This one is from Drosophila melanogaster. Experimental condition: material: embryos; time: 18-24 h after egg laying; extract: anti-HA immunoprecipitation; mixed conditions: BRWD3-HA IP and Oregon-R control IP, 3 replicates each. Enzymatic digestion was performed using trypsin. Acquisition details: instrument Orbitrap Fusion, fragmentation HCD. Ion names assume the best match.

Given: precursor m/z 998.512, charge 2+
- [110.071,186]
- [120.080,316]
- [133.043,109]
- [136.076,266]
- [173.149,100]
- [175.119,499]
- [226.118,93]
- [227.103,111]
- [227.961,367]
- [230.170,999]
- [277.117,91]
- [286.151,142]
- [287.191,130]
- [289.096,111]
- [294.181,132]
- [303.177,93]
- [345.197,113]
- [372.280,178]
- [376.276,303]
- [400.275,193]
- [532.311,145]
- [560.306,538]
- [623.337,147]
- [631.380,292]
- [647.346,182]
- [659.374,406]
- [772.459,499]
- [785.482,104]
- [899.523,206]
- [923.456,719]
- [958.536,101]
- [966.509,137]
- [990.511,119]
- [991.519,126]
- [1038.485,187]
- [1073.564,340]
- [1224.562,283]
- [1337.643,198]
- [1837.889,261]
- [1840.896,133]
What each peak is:
- imm. F, 120.080
- imm. C(cam), 133.043
- y_1, 175.119
- cleaved tag, 230.170
- internal FE, 277.117
- y_2-NH3, 286.151
- b_1, 287.191
- y_2, 303.177
- a_2, 372.280
- b_2, 400.275
- a_3, 532.311
- b_3, 560.306
- a_4, 631.380
- y_6, 647.346
- b_4, 659.374
- b_5, 772.459
- y_8, 923.456
- b_6, 958.536
- y_9, 1038.485
- b_7, 1073.564
- y_10, 1224.562
- y_11, 1337.643
Likeliest peptide: [TMT6plex]-GLC[Carbamidomethyl]VLWDFESASVQR
ID confidence: 95%
Modified residues: a TMT 6/10/11-plex tag on the N-terminus and carbamidomethylation on C3 | Elemental formula: C86[13C]4H139N22[15N]O26S | Measured neutral mass: 1995.009 Da | Residues whose order the peaks leave open: F8-E9, S10-V13